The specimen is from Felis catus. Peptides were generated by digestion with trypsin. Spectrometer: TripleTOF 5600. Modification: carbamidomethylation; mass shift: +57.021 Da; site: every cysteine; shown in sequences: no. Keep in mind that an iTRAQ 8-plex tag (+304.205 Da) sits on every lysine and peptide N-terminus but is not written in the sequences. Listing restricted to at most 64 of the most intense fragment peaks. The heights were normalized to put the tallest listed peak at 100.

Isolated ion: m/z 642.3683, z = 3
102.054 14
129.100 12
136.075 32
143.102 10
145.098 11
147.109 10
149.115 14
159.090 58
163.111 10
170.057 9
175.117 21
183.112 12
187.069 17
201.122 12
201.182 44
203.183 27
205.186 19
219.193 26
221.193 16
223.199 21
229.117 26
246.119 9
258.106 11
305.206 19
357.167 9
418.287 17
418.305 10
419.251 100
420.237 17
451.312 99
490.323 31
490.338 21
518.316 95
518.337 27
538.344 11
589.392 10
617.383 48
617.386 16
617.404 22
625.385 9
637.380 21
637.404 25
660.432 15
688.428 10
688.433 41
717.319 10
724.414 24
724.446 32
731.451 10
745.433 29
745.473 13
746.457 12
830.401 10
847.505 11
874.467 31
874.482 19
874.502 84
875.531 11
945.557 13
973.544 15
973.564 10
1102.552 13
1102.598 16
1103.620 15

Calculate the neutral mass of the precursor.
First m/z − 1.00728, then × 3: 1924.083 Da.

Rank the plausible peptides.
NVVAGEVEVSWK
Probability correct: 99%

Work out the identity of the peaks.
y1 (451.31), y2 (637.40), y3 (724.41), b1 (419.25), b2 (518.32), b3 (617.39), b4 (688.43), b5 (745.43), b6 (874.50), b7 (973.56), b8 (1102.60), a2 (490.32), a3 (589.39), a4 (660.43), a7 (945.56), internal AGE (258.11), imm(E) (102.05), imm(W) (159.09)

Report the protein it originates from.
Villin-1 (VIL1, A0ABI7YPH3), residues 147 to 158.

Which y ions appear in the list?
y1, y2 and y3.